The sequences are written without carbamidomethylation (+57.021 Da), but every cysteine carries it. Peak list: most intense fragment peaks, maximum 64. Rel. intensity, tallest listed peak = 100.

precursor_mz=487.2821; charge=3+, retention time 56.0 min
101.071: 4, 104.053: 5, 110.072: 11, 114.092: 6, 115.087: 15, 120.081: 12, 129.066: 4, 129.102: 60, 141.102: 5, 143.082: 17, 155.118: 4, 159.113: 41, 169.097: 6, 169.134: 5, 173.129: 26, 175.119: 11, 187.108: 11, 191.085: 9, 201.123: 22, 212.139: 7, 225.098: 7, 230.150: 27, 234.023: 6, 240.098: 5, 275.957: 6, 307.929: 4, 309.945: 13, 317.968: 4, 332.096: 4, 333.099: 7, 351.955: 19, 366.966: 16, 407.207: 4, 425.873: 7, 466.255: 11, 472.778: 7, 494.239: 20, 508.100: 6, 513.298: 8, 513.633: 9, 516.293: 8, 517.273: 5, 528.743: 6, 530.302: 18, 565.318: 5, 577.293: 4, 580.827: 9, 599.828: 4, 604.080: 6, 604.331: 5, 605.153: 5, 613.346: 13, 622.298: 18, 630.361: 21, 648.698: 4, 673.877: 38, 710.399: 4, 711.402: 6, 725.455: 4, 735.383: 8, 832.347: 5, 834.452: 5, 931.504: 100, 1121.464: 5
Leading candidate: LSVTKPVLQSTMR
Confidence: confident
Other candidates: -
PTMs: none
Calculated mass: 1458.8228 Da
Backbone bonds with an ion: 11 of 12
Protein's organism: Homo sapiens
Neutral mass: 1458.824 Da
Stretches of unproven order: T11-M12
Peak assignments:
ion	m/z
y8	931.504
int SV-CO	159.113
y12++	673.877
int TK	230.150
a2	173.129
b2	201.123
y11++	630.361
y4	494.239
y5	622.298
y9++	530.302
y8++	466.255
y1	175.119
int SV	187.108
y10++	580.827
y6	735.383
int TK-H2O	212.139
int SV-H2O	169.097
y7	834.452
Imm-M	104.053
Imm-Q	101.071
b7	725.455
y3	407.207

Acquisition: Sample source (organism): Homo sapiens. Digestion of the proteins employed trypsin. Ion dissociation was performed by HCD.